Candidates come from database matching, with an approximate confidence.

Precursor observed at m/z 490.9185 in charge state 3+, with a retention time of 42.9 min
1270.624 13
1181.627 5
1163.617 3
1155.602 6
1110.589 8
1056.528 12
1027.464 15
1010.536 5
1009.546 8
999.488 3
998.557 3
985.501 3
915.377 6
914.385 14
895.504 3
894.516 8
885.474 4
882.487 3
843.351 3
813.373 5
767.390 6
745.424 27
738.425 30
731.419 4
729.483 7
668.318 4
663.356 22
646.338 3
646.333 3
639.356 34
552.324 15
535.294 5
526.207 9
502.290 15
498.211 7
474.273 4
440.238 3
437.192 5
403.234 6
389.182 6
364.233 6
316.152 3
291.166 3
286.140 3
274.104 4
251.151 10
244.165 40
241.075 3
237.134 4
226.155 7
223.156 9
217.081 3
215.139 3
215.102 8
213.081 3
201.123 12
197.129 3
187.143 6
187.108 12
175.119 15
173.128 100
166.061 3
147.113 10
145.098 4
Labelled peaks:
173.128 a2
244.165 y2
745.424 y7
1270.624 y12
201.123 b2
1056.528 y10
147.113 y1
226.155 y2-H2O
389.182 PGYA internal
1155.602 y11
985.501 y9
286.140 DVA internal
316.152 b3
882.487 y8
First choice: SIDVACHPGYALPK [almost certain, 99%]
Molecular formula: C66H103N17O19S
Precursor mass error: -0.0 ppm
Matched intensity: 40%
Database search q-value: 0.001
Source protein: Complement factor H (CFH, P08603)
Position in protein: 411-424
Measured neutral mass: 1469.734 Da
Residues the ladder does not order: S1-I2, P8-L12

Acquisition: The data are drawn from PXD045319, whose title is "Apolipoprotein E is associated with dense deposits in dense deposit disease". Biological source: Homo sapiens. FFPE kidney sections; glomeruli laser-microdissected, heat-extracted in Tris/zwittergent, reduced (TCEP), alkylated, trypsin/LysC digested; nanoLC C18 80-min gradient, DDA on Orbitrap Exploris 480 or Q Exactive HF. Recorded for this sample: material: laser-microdissected glomeruli (FFPE kidney biopsy); clinical group: dense deposit disease. The enzyme used for digestion was trypsin.